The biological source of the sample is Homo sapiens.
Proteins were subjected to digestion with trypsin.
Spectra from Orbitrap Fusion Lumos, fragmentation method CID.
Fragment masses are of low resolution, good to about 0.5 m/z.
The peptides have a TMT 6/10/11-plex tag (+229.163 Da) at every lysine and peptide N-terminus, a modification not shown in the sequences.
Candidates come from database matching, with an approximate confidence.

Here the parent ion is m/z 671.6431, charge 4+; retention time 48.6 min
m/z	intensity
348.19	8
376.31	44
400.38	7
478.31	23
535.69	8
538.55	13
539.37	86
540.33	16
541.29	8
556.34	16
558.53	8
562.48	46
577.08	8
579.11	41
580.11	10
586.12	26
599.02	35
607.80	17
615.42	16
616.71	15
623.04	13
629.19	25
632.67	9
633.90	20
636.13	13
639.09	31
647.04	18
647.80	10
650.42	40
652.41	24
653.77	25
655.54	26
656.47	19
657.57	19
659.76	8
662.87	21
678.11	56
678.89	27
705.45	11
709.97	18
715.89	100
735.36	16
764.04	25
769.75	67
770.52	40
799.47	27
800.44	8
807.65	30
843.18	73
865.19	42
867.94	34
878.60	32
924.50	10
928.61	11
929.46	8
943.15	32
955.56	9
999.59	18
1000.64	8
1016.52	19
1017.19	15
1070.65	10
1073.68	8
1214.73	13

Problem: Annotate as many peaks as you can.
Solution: 376.31 -> y1; 539.37 -> y2; 652.41 -> y3; 799.47 -> y4; 400.38 -> y4^2+; 928.61 -> y5; 999.59 -> y6; 735.36 -> y8^2+; 764.04 -> y9^2+; 807.65 -> y10^2+; 865.19 -> y11^2+; 577.08 -> y11^3+; 639.09 -> y12^3+; 955.56 -> b6; 1070.65 -> b7; 579.11 -> b8^2+; 1214.73 -> b9; 607.80 -> b9^2+; 843.18 -> b11^2+; 878.60 -> b12^2+; 943.15 -> b13^2+; 1016.52 -> b14^2+; 599.02 -> b9-H2O^2+; 655.54 -> b10-H2O^2+; 540.33 -> y2 M+1; 800.44 -> y4 M+1; 929.46 -> y5 M+1; 1000.64 -> y6 M+1

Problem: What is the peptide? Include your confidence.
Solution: {"LIAELWDSGIKAEM[Oxidation]LYK": "confident"}

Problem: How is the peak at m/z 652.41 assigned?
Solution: mz=652.41; ion=y3; description=the last 3 residues (LYK), charge 1+

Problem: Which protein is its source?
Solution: Histidine--tRNA ligase, mitochondrial (HARS2, P49590), residues 428 to 444.

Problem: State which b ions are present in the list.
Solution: b6, b7, b8, b9, b11, b12, b13 and b14.